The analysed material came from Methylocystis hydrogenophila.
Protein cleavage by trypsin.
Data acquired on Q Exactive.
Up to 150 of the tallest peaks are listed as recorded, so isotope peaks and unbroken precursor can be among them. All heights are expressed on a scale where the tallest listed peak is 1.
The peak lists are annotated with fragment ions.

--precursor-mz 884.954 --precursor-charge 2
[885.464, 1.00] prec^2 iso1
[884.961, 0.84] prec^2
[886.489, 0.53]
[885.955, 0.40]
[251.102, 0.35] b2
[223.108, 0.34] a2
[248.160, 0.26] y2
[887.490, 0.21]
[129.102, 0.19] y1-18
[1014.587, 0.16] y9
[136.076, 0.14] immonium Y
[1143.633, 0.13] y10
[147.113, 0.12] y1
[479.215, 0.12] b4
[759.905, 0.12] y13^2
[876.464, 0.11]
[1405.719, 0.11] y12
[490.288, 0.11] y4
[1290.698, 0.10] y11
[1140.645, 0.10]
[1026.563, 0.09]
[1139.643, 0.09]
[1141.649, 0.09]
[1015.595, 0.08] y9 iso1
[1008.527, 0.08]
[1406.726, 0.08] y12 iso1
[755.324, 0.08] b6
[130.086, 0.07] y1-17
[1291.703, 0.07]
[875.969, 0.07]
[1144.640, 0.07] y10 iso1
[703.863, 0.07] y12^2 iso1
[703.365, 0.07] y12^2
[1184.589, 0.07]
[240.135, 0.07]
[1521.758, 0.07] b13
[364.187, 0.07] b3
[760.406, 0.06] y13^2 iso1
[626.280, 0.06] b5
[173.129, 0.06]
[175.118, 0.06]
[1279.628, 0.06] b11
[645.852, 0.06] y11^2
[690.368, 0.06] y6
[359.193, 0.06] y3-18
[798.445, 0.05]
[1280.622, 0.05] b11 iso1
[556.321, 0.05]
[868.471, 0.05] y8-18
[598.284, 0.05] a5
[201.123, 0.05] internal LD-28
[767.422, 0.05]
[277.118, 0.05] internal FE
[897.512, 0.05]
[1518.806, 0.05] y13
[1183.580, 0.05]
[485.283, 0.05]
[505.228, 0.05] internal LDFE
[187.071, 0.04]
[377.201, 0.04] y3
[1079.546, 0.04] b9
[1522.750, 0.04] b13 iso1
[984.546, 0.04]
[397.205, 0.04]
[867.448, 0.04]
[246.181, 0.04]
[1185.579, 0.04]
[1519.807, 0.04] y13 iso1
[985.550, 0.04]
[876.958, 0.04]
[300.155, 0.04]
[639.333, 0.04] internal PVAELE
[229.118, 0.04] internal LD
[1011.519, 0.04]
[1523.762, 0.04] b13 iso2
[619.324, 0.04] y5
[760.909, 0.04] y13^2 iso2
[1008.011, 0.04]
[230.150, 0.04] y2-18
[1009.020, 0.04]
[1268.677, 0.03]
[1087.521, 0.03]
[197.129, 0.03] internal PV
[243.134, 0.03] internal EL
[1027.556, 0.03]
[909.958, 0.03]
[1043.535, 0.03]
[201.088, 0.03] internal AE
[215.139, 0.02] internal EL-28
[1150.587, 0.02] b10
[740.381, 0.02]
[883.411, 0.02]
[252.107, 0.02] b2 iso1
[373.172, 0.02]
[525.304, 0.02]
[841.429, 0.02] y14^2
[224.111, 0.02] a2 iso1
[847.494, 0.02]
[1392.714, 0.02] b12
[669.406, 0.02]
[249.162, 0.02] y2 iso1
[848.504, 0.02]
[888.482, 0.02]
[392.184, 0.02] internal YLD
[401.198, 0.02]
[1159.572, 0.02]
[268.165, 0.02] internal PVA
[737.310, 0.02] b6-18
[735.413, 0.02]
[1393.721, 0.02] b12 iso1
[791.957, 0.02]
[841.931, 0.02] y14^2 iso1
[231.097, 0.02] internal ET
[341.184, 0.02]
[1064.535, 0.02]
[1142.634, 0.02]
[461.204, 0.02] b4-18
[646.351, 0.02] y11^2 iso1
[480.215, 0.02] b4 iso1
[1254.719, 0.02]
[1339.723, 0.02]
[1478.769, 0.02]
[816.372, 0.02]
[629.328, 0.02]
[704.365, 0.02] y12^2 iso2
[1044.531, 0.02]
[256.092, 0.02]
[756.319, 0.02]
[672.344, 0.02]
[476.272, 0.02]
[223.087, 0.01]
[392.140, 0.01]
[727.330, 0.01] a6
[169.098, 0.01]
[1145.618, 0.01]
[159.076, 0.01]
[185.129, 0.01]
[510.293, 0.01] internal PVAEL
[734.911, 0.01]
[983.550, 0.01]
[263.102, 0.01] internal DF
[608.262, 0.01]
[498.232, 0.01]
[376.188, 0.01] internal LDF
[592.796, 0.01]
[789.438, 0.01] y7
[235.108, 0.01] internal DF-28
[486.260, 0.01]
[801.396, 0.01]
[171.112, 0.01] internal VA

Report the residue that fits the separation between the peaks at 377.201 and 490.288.
The distance between the peaks is 113.087, which fits the residue mass of leucine or isoleucine (L/I), 113.084.

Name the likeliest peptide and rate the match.
SYLDFEKPVAELETK
How sure: 99%
Alternatives: n/a
Likely also present: DALTNIGVHGLTVTEVK, charge 2, m/z 883.98; its peaks: b2 187.071, y2 246.181, b3 300.155, y4 476.272, y9 983.550, y11 1139.643, b13 1291.703